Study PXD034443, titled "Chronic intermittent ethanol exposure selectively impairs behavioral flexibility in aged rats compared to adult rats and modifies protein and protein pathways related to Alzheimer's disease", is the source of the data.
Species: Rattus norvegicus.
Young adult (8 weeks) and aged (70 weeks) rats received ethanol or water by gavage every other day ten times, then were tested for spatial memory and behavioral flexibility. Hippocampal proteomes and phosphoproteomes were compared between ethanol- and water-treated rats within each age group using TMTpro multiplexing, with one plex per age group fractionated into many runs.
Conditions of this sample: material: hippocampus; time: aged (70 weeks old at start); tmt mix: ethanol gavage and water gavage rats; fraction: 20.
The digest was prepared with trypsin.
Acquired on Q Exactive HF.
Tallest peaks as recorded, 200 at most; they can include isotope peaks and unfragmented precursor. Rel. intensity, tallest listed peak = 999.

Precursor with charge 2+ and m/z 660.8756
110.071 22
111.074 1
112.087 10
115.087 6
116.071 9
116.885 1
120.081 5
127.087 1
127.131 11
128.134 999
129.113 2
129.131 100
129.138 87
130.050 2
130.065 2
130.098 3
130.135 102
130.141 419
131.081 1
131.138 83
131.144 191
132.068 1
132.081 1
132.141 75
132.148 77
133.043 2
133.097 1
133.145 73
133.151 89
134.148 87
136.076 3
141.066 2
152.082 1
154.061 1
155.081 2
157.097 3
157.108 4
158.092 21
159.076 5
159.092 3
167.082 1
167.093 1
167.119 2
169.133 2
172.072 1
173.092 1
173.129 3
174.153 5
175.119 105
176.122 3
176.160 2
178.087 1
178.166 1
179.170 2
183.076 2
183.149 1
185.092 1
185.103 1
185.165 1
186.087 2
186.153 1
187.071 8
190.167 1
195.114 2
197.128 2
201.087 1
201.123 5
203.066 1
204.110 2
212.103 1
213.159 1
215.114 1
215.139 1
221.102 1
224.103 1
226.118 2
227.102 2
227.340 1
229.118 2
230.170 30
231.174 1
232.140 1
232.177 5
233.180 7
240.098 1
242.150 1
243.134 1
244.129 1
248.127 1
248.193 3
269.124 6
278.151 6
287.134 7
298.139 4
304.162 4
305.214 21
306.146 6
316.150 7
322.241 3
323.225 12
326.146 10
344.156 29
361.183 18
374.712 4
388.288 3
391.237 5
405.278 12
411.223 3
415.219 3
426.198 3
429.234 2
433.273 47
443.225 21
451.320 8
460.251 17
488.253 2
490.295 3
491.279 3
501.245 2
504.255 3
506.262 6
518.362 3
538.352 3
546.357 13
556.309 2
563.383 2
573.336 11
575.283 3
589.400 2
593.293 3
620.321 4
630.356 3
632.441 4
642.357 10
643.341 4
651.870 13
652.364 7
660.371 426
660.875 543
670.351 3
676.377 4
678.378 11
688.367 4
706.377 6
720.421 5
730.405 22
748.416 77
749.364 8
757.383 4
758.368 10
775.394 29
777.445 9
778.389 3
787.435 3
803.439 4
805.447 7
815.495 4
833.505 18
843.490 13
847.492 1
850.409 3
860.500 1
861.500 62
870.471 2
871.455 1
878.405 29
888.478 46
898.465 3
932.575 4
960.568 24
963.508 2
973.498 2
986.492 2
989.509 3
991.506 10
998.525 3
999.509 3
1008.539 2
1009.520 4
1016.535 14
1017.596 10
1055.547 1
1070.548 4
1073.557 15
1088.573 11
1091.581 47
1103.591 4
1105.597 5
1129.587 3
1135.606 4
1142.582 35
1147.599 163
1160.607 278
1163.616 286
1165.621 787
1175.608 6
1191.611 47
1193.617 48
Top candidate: (tmtpro)-QLDSIVGER (confidence 99%)
Modifications: a TMTpro tag on the N-terminus
Chemical formula: C50[13C]7H98N14[15N]2O19
Calculated monoisotopic mass: 1319.7370 Da
Share of listed intensity explained: 58%
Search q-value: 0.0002
Precursor neutral mass: 1319.737 Da
Residues the ladder does not order: D3-S4
Labelled peaks:
reporter	128.134
precursor^2+	660.875
reporter	130.141
reporter	131.144
y1	175.119
reporter	130.135
reporter	129.131
reporter	133.151
reporter	129.138
reporter	134.148
reporter	131.138
reporter	132.148
b4	748.416
reporter	132.141
reporter	133.145
b5	861.500
b1	433.273
y8	888.478
y7	775.394
y3-17	344.156
b6	960.568
b4-18	730.405
y1-17	158.092
y4-17	443.225
whole tag	305.214
y3	361.183
a5	833.505
y4	460.251
b2	546.357
b5-18	843.490
precursor-18^2+	651.870
a1	405.278
y5	573.336
reporter	127.131
imm. R-17	112.087
b7	1017.596
y7-17	758.368
y6-18	642.357
int LDS	316.150
y2-17	287.134
a4	720.421
y2	304.162
int LDS-18	298.139
y1-18	157.108
y7-18	757.383
y6-17	643.341
a6	932.575
y1 isotope	176.122
a2	518.362
int DSIV	415.219
int LDSI	429.234
y5-17	556.309
imm. R	129.113
y8-18	870.471
y8-17	871.455